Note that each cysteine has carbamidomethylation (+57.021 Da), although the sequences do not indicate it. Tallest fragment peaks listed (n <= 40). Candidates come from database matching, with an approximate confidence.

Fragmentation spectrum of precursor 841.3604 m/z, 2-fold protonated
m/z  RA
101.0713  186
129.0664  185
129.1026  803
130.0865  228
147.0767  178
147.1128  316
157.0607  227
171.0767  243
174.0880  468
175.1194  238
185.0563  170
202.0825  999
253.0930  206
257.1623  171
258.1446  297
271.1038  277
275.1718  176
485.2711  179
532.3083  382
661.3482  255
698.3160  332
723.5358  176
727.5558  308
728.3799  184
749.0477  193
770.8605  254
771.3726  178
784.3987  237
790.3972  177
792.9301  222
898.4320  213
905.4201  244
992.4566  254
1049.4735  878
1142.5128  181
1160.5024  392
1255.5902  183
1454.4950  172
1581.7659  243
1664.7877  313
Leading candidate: NSSTDQGSDEEGSLQK (99%)
Chemical formula: C64H104N20O33 | Monoisotopic mass: 1680.7075 Da | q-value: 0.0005 | Protein match: General transcription factor 3C polypeptide 1 (GTF3C1, Q12789) | Residues: 1061-1076 | Neutral mass: 1680.706 Da | Residues the ladder does not order: N1-S2, S3-Q6, G12-L14
Explained peaks:
m/z 202.0825: b2
m/z 1049.4735: y10
m/z 129.1026: y1-H2O
m/z 174.0880: a2
m/z 1160.5024: y11-NH3
m/z 532.3083: y5
m/z 147.1128: y1
m/z 258.1446: y2-NH3
m/z 271.1038: b3-H2O
m/z 661.3482: y6
m/z 992.4566: y9
m/z 905.4201: y8
m/z 130.0865: y1-NH3
m/z 101.0713: Q immonium
m/z 790.3972: y7
m/z 275.1718: y2
m/z 257.1623: y2-H2O
m/z 185.0563: b2-NH3

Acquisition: The sample comes from Homo sapiens. The study maps chromatin-bound STAG1 (SA1) interaction partners in HCT116 cells with and without acute auxin-induced RAD21 (cohesin) degradation. SA1 immunoprecipitations from untreated, auxin-treated, control siRNA and SA1 siRNA cells, plus IgG mock pulldowns, were compared by label-free quantification in three biological replicates. Recorded for this sample: strain: HCT116 RAD21-mAID-mClover OsTIR1; material: chromatin-bound protein immunoprecipitate. The peptides result from digestion with trypsin. The mass spectrometer was Q Exactive. The peak lists were processed by MaxQuant, which moves fragments of known charge to their 1+ m/z.